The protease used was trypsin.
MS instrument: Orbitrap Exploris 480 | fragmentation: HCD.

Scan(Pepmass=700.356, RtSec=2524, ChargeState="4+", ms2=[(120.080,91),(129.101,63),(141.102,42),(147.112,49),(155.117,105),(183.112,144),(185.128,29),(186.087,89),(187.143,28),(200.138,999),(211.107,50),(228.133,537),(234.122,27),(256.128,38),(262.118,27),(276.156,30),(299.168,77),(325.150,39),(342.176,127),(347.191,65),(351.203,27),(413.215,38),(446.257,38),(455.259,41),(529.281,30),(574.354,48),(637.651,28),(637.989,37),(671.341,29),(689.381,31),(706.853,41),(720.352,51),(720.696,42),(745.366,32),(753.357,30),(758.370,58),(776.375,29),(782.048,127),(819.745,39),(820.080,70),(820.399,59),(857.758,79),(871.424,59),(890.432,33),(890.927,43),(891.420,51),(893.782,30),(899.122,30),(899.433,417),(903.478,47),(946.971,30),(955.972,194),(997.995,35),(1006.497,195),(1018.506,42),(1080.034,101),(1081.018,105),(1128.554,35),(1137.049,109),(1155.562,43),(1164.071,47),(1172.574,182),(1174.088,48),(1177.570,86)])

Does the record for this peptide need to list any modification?
None to report.

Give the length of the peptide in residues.
Length: 25 residues.

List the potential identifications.
NLNIANFTIGNVDKEHDDVDKVAEK [99%]

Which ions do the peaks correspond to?
120.080 imm(F), 129.101 y1-18, 147.112 y1, 185.128 int IA, 186.087 int AN, 200.138 a2, 211.107 b2-17, 228.133 b2, 234.122 int NF-28, 262.118 int NF, 276.156 y2, 299.168 int NIA, 325.150 b3-17, 342.176 b3, 347.191 y3, 413.215 int NIAN, 446.257 y4, 455.259 b4, 574.354 y5, 637.651 y17^3, 637.989 y17^3 M+1, 671.341 y18^3, 689.381 y6, 706.853 y12^2, 720.352 y19^3, 758.370 y20^3, 782.048 y21^3, 819.745 y22^3, 820.080 y22^3 M+1, 857.758 y23^3, 871.424 b8-17, 890.432 y16-18^2, 890.927 y16-17^2, 899.433 y16^2, 903.478 y8, 946.971 y17-18^2, 955.972 y17^2, 997.995 y18-17^2, 1006.497 y18^2, 1018.506 y9, 1080.034 y19^2, 1137.049 y20^2, 1155.562 y10, 1164.071 y21-17^2, 1172.574 y21^2

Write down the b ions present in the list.
b2, b3 and b4.

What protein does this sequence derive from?
F-box domain-containing protein (pes-2.1, G5ECQ5), residues 160 to 184.

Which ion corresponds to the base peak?
The peak at m/z 200.138 belongs to a2, i.e. the first 2 residues (NL), charge 1+, minus CO.